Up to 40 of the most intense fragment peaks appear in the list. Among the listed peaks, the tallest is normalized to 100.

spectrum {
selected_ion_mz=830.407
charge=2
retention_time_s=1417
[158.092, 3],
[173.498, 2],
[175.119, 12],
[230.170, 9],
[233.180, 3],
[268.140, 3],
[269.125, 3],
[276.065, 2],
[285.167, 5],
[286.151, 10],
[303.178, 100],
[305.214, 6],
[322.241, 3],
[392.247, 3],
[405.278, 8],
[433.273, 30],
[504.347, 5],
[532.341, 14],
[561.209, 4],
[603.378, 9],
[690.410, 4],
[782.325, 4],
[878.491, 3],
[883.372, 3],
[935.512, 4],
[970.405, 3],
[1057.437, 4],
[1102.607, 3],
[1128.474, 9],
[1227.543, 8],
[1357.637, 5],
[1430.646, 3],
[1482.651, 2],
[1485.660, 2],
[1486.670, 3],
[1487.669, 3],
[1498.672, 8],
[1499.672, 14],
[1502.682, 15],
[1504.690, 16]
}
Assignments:
| m/z | ion |
|---|---|
| 175.119 | y(1) +R |
| 303.178 | y(2) +Q |
| 782.325 | y(6) |
| 883.372 | y(7) +T |
| 970.405 | y(8) +S |
| 1057.437 | y(9) +S |
| 1128.474 | y(10) +A |
| 1227.543 | y(11) +V |
| 433.273 | b(1) +(tmtpro)-Q |
| 532.341 | b(2) +V |
| 603.378 | b(3) +A |
| 690.410 | b(4) +S |
| 878.491 | b(6) +ST |
| 935.512 | b(7) +G |
| 1357.637 | b(10) +FC(cam)D |
| 158.092 | y(1)-17 |
| 285.167 | y(2)-18 |
| 286.151 | y(2)-17 |
| 561.209 | y(4)-17 |
| 405.278 | a(1) |
| 504.347 | a(2) |
| 276.065 | internal-C(cam)D |
| 305.214 | whole tag |
Candidate peptides:
- (tmtpro)-QVASSTGFC(cam)DQR (confident)
Mods: a TMTpro tag on the N-terminus and carbamidomethylation on C9; Elemental formula: C62[13C]7H111N19[15N]2O24S; Monoisotopic mass: 1658.8007 Da; Share of listed intensity explained: 73%; Cleavages seen: 9 of 11; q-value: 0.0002; Measured neutral mass: 1658.799 Da; Residues the ladder does not order: F8-D10

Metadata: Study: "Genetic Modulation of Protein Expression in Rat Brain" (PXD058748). Sample species: Rattus norvegicus. Sample conditions: material: whole brain. Proteolytic enzyme: trypsin. The spectra come from Orbitrap Fusion, and fragmentation was by HCD.